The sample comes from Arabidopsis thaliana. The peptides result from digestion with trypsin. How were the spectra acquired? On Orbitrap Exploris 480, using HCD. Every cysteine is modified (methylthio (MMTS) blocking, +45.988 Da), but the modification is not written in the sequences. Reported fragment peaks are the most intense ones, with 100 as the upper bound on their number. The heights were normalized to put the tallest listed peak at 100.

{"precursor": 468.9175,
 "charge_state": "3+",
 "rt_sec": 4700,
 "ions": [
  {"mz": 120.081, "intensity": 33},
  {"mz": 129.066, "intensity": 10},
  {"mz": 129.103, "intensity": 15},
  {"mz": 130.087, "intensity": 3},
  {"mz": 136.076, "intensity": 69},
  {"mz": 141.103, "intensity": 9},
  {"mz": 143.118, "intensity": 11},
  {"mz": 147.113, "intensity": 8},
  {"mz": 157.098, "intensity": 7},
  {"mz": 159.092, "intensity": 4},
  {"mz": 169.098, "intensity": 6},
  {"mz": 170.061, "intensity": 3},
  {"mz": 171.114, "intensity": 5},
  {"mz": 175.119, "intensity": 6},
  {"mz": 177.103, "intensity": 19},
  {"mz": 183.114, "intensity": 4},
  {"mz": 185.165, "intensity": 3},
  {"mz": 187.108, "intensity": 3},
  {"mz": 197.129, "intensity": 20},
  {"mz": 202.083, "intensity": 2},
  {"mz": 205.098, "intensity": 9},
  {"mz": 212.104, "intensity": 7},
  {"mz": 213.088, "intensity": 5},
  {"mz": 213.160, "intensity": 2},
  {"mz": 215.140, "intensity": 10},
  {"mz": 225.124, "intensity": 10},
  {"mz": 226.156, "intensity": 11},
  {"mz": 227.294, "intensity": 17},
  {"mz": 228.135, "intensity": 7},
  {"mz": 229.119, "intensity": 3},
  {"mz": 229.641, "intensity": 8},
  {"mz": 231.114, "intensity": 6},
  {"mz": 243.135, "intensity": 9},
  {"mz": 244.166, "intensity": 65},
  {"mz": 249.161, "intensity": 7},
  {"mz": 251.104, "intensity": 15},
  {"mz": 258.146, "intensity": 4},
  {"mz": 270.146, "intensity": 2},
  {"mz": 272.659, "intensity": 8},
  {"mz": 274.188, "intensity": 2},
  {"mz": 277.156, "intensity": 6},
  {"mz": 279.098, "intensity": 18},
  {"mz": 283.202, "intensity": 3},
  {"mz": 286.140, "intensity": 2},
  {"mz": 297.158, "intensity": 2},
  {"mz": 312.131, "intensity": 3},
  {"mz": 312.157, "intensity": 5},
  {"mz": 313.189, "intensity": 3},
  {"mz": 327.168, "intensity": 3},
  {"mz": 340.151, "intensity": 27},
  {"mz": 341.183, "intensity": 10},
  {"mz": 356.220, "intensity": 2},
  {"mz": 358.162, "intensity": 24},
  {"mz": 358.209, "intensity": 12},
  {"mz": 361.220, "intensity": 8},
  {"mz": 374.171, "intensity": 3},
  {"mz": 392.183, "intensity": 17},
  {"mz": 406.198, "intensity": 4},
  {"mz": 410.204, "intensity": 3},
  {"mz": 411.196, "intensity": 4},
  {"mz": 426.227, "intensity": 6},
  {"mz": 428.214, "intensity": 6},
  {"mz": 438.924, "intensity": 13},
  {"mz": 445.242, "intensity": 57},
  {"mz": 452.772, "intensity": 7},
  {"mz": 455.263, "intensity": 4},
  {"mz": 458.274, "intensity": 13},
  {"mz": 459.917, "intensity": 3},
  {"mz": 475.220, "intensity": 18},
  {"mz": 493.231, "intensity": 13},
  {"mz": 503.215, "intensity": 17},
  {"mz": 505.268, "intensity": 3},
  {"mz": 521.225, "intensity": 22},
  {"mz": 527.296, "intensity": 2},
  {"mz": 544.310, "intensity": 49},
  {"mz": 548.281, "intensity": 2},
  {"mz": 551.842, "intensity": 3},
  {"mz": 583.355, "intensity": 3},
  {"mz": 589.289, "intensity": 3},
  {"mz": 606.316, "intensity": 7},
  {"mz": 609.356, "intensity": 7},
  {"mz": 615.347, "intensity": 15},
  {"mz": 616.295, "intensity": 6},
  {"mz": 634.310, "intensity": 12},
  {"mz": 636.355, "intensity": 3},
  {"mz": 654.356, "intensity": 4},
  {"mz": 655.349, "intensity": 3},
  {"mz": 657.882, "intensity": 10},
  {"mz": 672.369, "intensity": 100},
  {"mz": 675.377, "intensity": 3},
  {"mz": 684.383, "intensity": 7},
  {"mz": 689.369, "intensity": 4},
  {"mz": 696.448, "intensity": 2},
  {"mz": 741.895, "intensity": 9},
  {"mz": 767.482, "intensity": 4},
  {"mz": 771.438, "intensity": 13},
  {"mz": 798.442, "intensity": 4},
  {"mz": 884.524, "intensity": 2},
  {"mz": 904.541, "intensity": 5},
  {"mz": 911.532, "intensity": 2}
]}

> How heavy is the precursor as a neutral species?
Neutral mass = 3 × (m/z − 1.00728) = 1403.731 Da.

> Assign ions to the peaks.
{"147.113": "y1", "244.166": "y2", "358.209": "y3", "445.242": "y4", "544.310": "y5", "272.659": "y5 2+", "615.347": "y6", "672.369": "y7", "771.438": "y8", "884.524": "y9", "243.135": "b2", "358.162": "b3", "521.225": "b4", "634.310": "b5", "129.103": "y1-H2O", "130.087": "y1-NH3", "226.156": "y2-H2O", "341.183": "y3-NH3", "428.214": "y4-NH3", "654.356": "y7-H2O", "655.349": "y7-NH3", "225.124": "b2-H2O", "340.151": "b3-H2O", "503.215": "b4-H2O", "616.295": "b5-H2O", "215.140": "a2", "493.231": "a4", "606.316": "a5", "129.066": "internal GA", "143.118": "internal AV-CO", "157.098": "internal VG", "169.098": "internal VS-H2O", "171.114": "internal AV", "185.165": "internal LV-CO", "187.108": "internal VS", "202.083": "internal SN", "212.104": "internal NP", "213.160": "internal LV", "228.135": "internal VGA", "229.119": "internal LD", "249.161": "internal YL-CO", "251.104": "internal DY-CO", "258.146": "internal AVS", "277.156": "internal YL", "279.098": "internal DY", "392.183": "internal LDY", "505.268": "internal LDYL", "136.076": "imm(Y)"}

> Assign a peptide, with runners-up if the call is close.
ELDYLVGAVSNPK - 0.99

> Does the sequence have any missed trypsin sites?
No.

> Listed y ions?
y1, y2, y3, y4, y5, y6, y7, y8 and y9.